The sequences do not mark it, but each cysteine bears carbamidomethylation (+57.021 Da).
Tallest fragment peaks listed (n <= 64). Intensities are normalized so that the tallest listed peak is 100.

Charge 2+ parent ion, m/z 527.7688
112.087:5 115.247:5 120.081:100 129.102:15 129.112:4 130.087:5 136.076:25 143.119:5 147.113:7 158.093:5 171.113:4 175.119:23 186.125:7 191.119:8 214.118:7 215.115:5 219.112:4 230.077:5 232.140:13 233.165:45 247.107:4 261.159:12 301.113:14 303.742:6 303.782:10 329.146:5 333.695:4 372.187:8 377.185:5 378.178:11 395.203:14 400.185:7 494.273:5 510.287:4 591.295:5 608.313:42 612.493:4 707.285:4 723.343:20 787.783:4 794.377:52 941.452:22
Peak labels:
- 175.119: y1 +R
- 232.140: y2 +G
- 395.203: y3 +Y
- 494.273: y4 +V
- 608.313: y5 +N
- 723.343: y6 +D
- 794.377: y7 +A
- 941.452: y8 +F
- 261.159: b2 +IF
- 158.093: y1-NH3
- 215.115: y2-NH3
- 378.178: y3-NH3
- 233.165: a2
- 186.125: internal-NV-CO
- 191.119: internal-FA-CO
- 214.118: internal-NV
- 219.112: internal-FA
- 230.077: internal-DN
- 301.113: internal-ADN
- 329.146: internal-DNV
- 377.185: internal-NVY
- 400.185: internal-ADNV
- 112.087: immonium R-NH3
- 120.081: immonium F
- 129.112: immonium R
- 136.076: immonium Y
Top candidate: IFADNVYGR
Conf.: confident
Also possible: none
Modifications: none | Chemical formula: C48H71N13O14 | Calculated mass: 1053.5243 Da | Protein match: Bent, isoform F (bt, D1YSG0) | Order taken from the database: none

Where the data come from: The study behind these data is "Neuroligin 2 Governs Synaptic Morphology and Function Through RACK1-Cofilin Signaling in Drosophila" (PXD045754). This sample is of Drosophila melanogaster origin. Experimental condition: extract: affinity pull-down. Proteolytic enzyme: trypsin. Spectra were acquired by HCD fragmentation; the instrument was Q Exactive.